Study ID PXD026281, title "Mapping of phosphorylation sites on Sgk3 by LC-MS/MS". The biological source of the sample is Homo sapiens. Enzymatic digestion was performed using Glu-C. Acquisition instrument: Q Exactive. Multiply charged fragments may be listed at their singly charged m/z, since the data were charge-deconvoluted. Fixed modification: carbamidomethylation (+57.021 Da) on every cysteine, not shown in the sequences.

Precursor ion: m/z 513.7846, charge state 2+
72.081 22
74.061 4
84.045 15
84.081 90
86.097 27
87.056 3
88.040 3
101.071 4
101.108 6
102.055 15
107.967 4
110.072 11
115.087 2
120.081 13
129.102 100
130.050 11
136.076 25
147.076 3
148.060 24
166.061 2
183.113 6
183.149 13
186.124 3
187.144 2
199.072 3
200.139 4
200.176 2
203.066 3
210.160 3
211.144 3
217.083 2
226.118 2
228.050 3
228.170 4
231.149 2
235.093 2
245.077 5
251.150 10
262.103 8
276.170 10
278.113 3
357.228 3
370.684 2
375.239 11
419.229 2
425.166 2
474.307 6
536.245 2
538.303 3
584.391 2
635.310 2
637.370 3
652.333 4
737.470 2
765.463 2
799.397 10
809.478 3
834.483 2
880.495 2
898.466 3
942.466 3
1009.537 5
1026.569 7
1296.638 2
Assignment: KVFKVYNE
Est. probability: 0.99
Molecular formula: C49H75N11O13 | Theoretical neutral mass: 1025.5546 Da | Precursor mass error: +0.1 ppm | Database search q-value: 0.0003 | Taxon: Homo sapiens | Measured neutral mass: 1025.555 Da | Order not fixed by the main ion series: K4-V5
Peaks accounted for: 148.060 [y1]; 262.103 [y2]; 425.166 [y3]; 652.333 [y5]; 799.397 [y6]; 898.466 [y7]; 228.170 [b2]; 375.239 [b3]; 765.463 [b6]; 130.050 [y1-18]; 245.077 [y2-17]; 210.160 [b2-18]; 211.144 [b2-17]; 357.228 [b3-18]; 584.391 [b5-18]; 101.108 [a1]; 200.176 [a2]; 737.470 [a6]; 474.307 [int. VFKV]; 538.303 [int. FKVY]; 72.081 [immonium V]; 84.045 [immonium E-18]; 84.081 [immonium K-17]; 87.056 [immonium N]; 102.055 [immonium E]; 120.081 [immonium F]; 136.076 [immonium Y]